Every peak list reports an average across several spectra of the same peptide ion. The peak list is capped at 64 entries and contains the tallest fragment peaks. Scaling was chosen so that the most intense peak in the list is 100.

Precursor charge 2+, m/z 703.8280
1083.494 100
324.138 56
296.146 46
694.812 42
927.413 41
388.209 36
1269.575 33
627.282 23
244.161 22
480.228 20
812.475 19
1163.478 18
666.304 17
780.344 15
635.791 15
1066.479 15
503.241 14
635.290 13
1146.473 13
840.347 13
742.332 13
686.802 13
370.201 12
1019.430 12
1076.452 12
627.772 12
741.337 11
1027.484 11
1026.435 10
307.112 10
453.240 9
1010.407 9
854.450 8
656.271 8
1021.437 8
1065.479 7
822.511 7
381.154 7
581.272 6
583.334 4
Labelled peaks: 1083.494 is y_10, 324.138 is b_2, 296.146 is a_2, 694.812 is p-H2O^2+, 927.413 is y_8, 388.209 is y_4, 1269.575 is y_11, 627.282 is b_5, 244.161 is y_2, 480.228 is b_4, 1163.478 is b_10, 666.304 is y_6, 780.344 is y_7, 635.791 is y_11^2+ M+1, 1066.479 is y_10-NH3, 503.241 is y_5, 635.290 is y_11^2+, 1146.473 is b_10-NH3, 370.201 is y_4-H2O, 1019.430 is b_8, 1076.452 is b_9, 741.337 is b_6, 1065.479 is y_10-H2O, 381.154 is b_3
Shortlist:
1. HWGVFNYDGSPK - 0.99
Mods: none
Calculated mass: 1405.6415 Da
Intensity explained: 79%
Bond coverage: 10 of 11
Order not fixed by the main ion series: P11-K12

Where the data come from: Sample species: Zea mays. Fragmentation method: CID.